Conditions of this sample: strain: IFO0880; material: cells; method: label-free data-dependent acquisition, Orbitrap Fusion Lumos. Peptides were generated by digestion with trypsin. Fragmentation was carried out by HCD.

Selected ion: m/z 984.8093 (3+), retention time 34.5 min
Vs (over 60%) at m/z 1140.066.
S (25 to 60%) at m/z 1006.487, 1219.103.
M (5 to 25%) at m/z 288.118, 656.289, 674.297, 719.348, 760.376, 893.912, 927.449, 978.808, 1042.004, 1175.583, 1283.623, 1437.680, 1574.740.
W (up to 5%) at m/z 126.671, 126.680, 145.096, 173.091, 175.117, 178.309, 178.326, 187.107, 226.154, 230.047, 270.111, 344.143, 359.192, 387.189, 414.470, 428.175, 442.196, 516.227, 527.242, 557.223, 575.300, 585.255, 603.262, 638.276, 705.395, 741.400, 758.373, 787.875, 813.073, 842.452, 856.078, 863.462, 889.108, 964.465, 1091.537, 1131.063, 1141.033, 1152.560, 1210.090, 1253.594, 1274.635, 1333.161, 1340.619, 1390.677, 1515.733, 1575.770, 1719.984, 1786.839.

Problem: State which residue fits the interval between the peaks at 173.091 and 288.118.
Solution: The residue matching the gap of 115.027 is aspartate (D), residue mass 115.027.

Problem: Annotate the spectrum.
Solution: 175.117 y1; 964.465 y9; 1152.560 y11; 1253.594 y12; 1340.619 y13; 1437.680 y14; 719.348 y14(2+); 1574.740 y15; 787.875 y15(2+); 1786.839 y17; 893.912 y17(2+); 1006.487 y19(2+); 1042.004 y20(2+); 1091.537 y21(2+); 1140.066 y22(2+); 1175.583 y23(2+); 1219.103 y24(2+); 1283.623 y25(2+); 1333.161 y26(2+); 889.108 y26(3+); 1390.677 y27(2+); 927.449 y27(3+); 173.091 b2; 288.118 b3; 387.189 b4; 516.227 b5; 603.262 b6; 674.297 b7; 1515.733 b15; 758.373 b15(2+); 1131.063 y22-H2O(2+); 1210.090 y24-H2O(2+); 1274.635 y25-H2O(2+); 270.111 b3-H2O; 585.255 b6-H2O; 656.289 b7-H2O; 575.300 b12-NH3(2+); 145.096 a2; 359.192 a4; 978.808 precursor-H2O(3+); 226.154 PK internal; 344.143 DVE internal

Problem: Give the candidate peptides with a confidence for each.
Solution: TADVESAPVAPKPDHPSTSTSSASTNIER (confidence 99%)